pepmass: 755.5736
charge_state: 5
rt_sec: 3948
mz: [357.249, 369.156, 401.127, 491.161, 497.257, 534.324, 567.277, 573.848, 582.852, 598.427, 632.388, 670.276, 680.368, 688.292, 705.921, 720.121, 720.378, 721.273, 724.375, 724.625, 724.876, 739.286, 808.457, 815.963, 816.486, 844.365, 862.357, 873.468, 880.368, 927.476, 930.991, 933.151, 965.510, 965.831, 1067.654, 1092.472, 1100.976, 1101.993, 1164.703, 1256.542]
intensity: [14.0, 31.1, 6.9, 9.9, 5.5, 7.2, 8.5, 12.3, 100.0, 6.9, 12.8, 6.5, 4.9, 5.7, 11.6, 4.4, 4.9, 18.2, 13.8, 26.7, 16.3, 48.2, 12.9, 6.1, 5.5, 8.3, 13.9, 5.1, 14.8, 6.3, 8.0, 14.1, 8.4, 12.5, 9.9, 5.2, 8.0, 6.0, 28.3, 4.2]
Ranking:
1. EKEN(deam)GFSSPPQIKDEPEDDGYFVPPKEDIKPLK	90%
Formula: C170H257N39O58
Theoretical neutral mass: 3772.8360 Da
Intensity explained: 54%
Source protein: DNA topoisomerase 1 (TOP1, P11387)
Position in protein: 105-137
Protein's organism: Homo sapiens
Observed mass: 3772.832 Da
Residues the ladder does not order: E1-S8, P10-E17, P25-D28, I29-K30, P31-K33
Assigned peaks: 357.249 = y3 | 598.427 = y5 | 1067.654 = y9 | 534.324 = y9^2 | 1164.703 = y10 | 582.852 = y10^2 | 632.388 = y11^2 | 705.921 = y12^2 | 815.963 = y14^2 | 873.468 = y15^2 | 930.991 = y16^2 | 933.151 = y24^3 | 965.510 = y25^3 | 880.368 = b8 | 1100.976 = b20^2 | 573.848 = y10-H2O^2 | 688.292 = b6-H2O | 862.357 = b8-H2O | 1092.472 = b20-NH3^2 | 567.277 = PPKED internal

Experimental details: Species: Homo sapiens. Sample conditions: method: label-free. Digestion of the proteins employed trypsin. Tandem mass spectra were obtained by HCD.